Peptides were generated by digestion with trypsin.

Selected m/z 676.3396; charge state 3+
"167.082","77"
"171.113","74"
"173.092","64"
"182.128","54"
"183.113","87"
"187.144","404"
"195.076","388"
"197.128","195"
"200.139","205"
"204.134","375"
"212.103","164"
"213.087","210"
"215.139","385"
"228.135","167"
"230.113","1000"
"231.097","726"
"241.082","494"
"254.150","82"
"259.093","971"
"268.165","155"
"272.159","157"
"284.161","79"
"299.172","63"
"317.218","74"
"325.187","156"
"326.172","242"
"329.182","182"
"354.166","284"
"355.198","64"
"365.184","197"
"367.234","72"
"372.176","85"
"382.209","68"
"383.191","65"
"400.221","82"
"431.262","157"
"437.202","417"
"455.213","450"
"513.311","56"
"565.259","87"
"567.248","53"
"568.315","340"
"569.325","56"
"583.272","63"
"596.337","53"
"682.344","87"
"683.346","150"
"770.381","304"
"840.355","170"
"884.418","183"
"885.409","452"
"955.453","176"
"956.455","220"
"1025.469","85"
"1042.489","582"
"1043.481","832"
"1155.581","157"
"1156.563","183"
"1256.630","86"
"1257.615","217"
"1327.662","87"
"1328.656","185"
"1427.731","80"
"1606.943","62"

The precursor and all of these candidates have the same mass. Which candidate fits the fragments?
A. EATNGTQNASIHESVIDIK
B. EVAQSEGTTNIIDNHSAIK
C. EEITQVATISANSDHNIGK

Best fit: C
Matched b and y fragment ions: 1 for A, 1 for B and 15 for C.

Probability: 99%
Explained peaks: internal VA (171.113), internal AT (173.092), internal IT-CO (187.144), internal IT-H2O (197.128), internal QV-CO (200.139), y2 (204.134), internal TQ-H2O (212.103), internal IT (215.139), internal QV (228.135), internal TQ (230.113), a2 (231.097), b2-H2O (241.082), internal VAT-H2O (254.150), b2 (259.093), internal VAT (272.159), internal QVA (299.172), y3 (317.218), internal TQV (329.182), b3-H2O (354.166), b3 (372.176), internal TQVA (400.221), y4 (431.262), b4-H2O (455.213), y5 (568.315), b5-H2O (583.272), b6-H2O (682.344), y6 (683.346), y7 (770.381), y8 (884.418), y9 (955.453), y10-NH3 (1025.469), y10 (1042.489), y11 (1155.581), y12 (1256.630), b12 (1257.615), y13 (1327.662)